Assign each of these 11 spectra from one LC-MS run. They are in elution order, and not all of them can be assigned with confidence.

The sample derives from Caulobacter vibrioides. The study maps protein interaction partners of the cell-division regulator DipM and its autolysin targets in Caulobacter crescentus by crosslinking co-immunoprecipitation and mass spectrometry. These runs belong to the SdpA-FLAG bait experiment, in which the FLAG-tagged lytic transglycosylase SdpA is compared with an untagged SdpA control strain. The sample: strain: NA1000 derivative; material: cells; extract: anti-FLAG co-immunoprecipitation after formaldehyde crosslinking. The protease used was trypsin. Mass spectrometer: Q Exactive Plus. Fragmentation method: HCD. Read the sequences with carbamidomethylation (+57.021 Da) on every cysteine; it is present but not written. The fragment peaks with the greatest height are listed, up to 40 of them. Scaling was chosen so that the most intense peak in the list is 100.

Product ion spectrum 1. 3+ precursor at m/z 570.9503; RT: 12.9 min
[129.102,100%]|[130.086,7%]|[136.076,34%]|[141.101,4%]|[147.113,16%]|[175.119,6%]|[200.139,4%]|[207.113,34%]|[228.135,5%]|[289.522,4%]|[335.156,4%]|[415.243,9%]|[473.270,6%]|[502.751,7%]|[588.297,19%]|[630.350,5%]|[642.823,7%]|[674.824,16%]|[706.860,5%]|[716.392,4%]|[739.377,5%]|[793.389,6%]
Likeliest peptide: AYKADM[+15.9949]ADLKDSPAAK
Estimated confidence: strong
Mods: oxidation on M6
Formula: C73H119N19O26S
From protein: Lysozyme inhibitor LprI-like N-terminal domain-containing protein (CCNA_03089, A0A0H3CBD6)
Peak annotations: 129.102 is y1-H2O, 130.086 is y1-NH3, 136.076 is immonium Y, 147.113 is y1, 200.139 is y2-H2O, 207.113 is a2, 228.135 is y5-H2O^2, 415.243 is y8^2, 473.270 is y5, 588.297 is y6, 642.823 is y13-CH4SO^2, 674.824 is y13^2, 716.392 is y7

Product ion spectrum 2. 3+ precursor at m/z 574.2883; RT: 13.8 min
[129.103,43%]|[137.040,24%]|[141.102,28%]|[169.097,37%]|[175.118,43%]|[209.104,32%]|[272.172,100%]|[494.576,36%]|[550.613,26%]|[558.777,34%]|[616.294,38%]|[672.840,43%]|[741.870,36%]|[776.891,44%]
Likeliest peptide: APAHIDQHRDYLER
Estimated confidence: strong
Mods: none
Formula: C74H113N25O23
From protein: Holdfast glycosyl transferase family 2 protein HfsL (hfsL, A0A0H3C8V6)
Peak annotations: 141.102 is a2, 169.097 is b2, 175.118 is y1, 209.104 is internal-AH, 494.576 is y11^3, 550.613 is y13^3, 558.777 is y8^2, 616.294 is y9^2, 672.840 is y10^2, 776.891 is y12^2

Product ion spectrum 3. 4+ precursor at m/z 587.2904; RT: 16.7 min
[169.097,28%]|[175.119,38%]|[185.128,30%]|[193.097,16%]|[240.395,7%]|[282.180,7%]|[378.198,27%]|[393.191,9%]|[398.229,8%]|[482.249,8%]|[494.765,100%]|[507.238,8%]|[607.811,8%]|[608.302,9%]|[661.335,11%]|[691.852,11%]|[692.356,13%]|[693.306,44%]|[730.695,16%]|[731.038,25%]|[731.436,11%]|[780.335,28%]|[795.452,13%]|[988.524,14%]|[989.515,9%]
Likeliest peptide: IAPAIKDAVKDGGDNTSGEESSGK
Estimated confidence: strong
Mods: none
Formula: C96H160N28O40
From protein: Colicin V production protein CvpA (CCNA_01731, A0A0H3CA62)
Peak annotations: 185.128 is b2, 282.180 is b3, 378.198 is y4, 507.238 is y5, 693.306 is y7, 780.335 is y8

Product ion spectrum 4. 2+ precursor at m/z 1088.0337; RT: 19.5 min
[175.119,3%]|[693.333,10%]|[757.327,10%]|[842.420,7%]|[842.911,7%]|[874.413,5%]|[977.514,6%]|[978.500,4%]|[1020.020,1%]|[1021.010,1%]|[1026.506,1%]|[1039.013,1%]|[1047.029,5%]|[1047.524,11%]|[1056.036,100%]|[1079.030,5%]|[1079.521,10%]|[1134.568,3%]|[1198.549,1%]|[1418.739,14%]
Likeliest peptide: KLGEPHSIDRLGDASYNM[+15.9949]R
Estimated confidence: weak
Peak annotations: 175.119 is y1, 693.333 is y6-CH4SO, 757.327 is y6, 874.413 is y15^2, 977.514 is b9, 1056.036 is precursor-CH4SO^2, 1079.030 is precursor-H2O^2, 1079.521 is precursor-NH3^2, 1134.568 is y10-CH4SO, 1198.549 is y10, 1418.739 is b13

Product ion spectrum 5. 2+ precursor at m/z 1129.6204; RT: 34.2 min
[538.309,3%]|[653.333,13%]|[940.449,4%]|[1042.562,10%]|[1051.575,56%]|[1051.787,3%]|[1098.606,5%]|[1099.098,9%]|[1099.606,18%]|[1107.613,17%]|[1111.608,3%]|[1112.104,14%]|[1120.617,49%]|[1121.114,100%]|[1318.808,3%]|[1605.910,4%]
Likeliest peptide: GQPVRDTGEPIRVPVGPGTLGR
Estimated confidence: weak
Peak annotations: 538.309 is b5, 653.333 is b6, 940.449 is b9, 1042.562 is b21^2, 1120.617 is precursor-H2O^2, 1121.114 is precursor-NH3^2, 1318.808 is y13, 1605.910 is y16

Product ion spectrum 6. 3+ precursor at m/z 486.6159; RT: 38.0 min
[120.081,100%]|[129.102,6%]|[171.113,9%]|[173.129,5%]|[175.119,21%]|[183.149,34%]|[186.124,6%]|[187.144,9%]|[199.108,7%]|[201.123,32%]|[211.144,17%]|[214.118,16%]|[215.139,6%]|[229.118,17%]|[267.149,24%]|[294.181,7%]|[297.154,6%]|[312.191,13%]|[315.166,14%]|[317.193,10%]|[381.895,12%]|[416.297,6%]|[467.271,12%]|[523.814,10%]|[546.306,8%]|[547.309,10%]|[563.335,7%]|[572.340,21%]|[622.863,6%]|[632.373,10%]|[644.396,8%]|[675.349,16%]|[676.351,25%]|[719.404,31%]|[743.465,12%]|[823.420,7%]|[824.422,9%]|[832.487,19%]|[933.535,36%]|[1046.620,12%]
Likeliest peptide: TPVARTRVAYPAR
Estimated confidence: strong
Mods: none
Formula: C64H108N22O17
From protein: TonB-dependent receptor (CC_0028, Q9AC38)
Peak annotations: 171.113 is a2, 175.119 is y1, 199.108 is b2, 467.271 is y8^2, 832.487 is y7, 933.535 is y8

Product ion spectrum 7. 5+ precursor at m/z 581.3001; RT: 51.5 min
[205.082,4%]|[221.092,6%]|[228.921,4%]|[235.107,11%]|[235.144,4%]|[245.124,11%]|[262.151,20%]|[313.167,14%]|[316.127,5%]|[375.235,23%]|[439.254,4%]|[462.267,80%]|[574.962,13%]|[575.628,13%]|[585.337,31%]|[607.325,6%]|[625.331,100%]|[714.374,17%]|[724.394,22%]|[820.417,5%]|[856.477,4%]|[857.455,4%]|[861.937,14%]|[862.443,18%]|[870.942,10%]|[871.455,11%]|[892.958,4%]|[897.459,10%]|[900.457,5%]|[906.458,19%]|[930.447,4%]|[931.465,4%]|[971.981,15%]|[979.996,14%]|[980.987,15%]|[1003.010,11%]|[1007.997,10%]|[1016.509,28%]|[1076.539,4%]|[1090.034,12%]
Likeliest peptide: GYPLLDHHFTPRPGAAETAFVYSISR
Estimated confidence: strong
Mods: none
Formula: C134H196N36O37
From protein: Soluble lytic murein transglycosylase SdpA (sdpA, A0A0H3C7P1)
Peak annotations: 221.092 is b2, 245.124 is y2-NH3, 262.151 is y2, 313.167 is y5^2, 375.235 is y3, 439.254 is internal-PLLD, 462.267 is y4, 607.325 is y5-H2O, 625.331 is y5, 724.394 is y6, 862.443 is y23^3, 871.455 is y7, 930.447 is b17^2, 971.981 is b18-H2O^2, 980.987 is b18^2, 1007.997 is b19-NH3^2, 1016.509 is b19^2, 1090.034 is b20^2

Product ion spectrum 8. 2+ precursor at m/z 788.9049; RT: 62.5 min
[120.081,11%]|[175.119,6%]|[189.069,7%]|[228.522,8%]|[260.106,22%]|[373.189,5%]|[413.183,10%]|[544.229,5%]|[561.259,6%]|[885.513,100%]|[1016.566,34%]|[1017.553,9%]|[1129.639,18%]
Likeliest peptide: GMMQLMPATASLVAR
Estimated confidence: strong
Mods: none
Formula: C66H117N19O19S3
From protein: Soluble lytic murein transglycosylase SdpA (sdpA, A0A0H3C7P1)
Peak annotations: 175.119 is y1, 189.069 is b2, 260.106 is internal-MQ, 373.189 is internal-MQL, 544.229 is b5-NH3, 561.259 is b5, 885.513 is y9, 1016.566 is y10, 1129.639 is y11

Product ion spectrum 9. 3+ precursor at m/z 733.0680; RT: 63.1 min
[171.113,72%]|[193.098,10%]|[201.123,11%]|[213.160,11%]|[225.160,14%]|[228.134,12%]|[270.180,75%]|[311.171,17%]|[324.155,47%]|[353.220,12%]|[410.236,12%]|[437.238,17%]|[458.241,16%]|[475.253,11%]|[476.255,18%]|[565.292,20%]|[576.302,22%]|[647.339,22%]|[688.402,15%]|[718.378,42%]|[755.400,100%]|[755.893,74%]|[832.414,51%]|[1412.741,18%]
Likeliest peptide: VAVISAFPPEIGALNAATAEQK
Estimated confidence: strong
Mods: none
Formula: C99H161N25O31
From protein: Nucleoside phosphorylase (CCNA_02349, A0A0H3C8U9)
Peak annotations: 171.113 is b2, 201.123 is internal-IS, 213.160 is internal-VI, 228.134 is internal-LN, 270.180 is b3, 324.155 is internal-PPE, 437.238 is internal-PPEI, 475.253 is y4, 576.302 is y5, 647.339 is y6, 688.402 is b7, 718.378 is y7, 755.400 is y15^2, 832.414 is y8, 1412.741 is y14

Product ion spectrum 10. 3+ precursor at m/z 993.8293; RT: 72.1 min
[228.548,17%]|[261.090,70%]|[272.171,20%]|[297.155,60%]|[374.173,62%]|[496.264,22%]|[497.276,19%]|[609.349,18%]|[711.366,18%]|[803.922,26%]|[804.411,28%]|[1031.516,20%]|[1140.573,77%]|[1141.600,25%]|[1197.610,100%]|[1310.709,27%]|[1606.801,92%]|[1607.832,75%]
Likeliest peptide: MELLDAFVGYAYPAQIGPGVYDIHSPR
Estimated confidence: strong
Mods: none
Formula: C138H203N33O39S
From protein: 5-methyltetrahydropteroyltriglutamate--homocysteine methyltransferase (metE, Q9AAW1)
Peak annotations: 261.090 is b2, 272.171 is y2, 297.155 is internal-PAQ, 374.173 is b3, 496.264 is y4, 609.349 is y5, 711.366 is y13-NH3^2, 803.922 is y15^2, 1140.573 is y10, 1197.610 is y11, 1310.709 is y12

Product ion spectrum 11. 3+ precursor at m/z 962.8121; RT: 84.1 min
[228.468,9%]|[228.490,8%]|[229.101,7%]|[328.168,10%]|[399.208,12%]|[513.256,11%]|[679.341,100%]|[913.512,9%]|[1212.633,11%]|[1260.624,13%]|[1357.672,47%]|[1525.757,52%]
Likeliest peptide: GMDTLALPMVANFPAPPTEEASTAIWR
Estimated confidence: weak
Peak annotations: 229.101 is internal-PM, 328.168 is internal-PMV, 399.208 is internal-PMVA, 679.341 is y12^2, 1260.624 is y11, 1357.672 is y12, 1525.757 is y14